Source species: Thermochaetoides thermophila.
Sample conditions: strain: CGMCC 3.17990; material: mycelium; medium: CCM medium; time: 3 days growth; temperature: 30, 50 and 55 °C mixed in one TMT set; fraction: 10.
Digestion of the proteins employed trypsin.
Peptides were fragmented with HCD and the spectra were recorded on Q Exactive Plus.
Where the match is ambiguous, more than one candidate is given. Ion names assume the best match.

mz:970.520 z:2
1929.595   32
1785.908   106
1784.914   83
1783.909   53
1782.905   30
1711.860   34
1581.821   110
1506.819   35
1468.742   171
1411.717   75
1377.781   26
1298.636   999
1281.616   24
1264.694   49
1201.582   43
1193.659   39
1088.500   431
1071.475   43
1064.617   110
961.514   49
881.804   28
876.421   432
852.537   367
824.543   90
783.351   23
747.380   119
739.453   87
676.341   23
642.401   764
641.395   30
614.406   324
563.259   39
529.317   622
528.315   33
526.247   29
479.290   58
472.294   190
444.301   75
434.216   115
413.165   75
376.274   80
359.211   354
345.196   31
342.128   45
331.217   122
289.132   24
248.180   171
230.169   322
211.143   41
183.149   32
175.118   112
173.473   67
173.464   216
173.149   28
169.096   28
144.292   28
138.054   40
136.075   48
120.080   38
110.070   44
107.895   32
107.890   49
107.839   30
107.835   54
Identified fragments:
175.118 y_1
183.149 internal-LP-CO
211.143 internal-LP
230.169 cleaved tag
289.132 y_2-NH3
331.217 a_1
342.128 internal-PDE
359.211 b_1
413.165 internal-PDEA
434.216 y_3
444.301 a_2
472.294 b_2
526.247 internal-PDEAI
529.317 b_3
563.259 y_4
614.406 a_4
642.401 b_4
676.341 y_5
739.453 b_5
747.380 y_6
824.543 a_6
852.537 b_6
876.421 y_7
961.514 parent-H2O++
1064.617 b_8
1071.475 y_9-NH3
1088.500 y_9
1193.659 b_9
1201.582 y_10
1264.694 b_10
1281.616 y_11-NH3
1298.636 y_11
1377.781 b_11
1411.717 y_12
1468.742 y_13
1506.819 b_12
1581.821 y_14
Top hit: (+229.16)-ELGLPIPDEAIEQMR - 0.99
PTMs: a TMT 6/10/11-plex tag on the N-terminus; Share of listed intensity explained: 82%; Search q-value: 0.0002; Protein's organism: Chaetomium thermophilum; Order not shown by the fragments: P7-D8, Q13-M14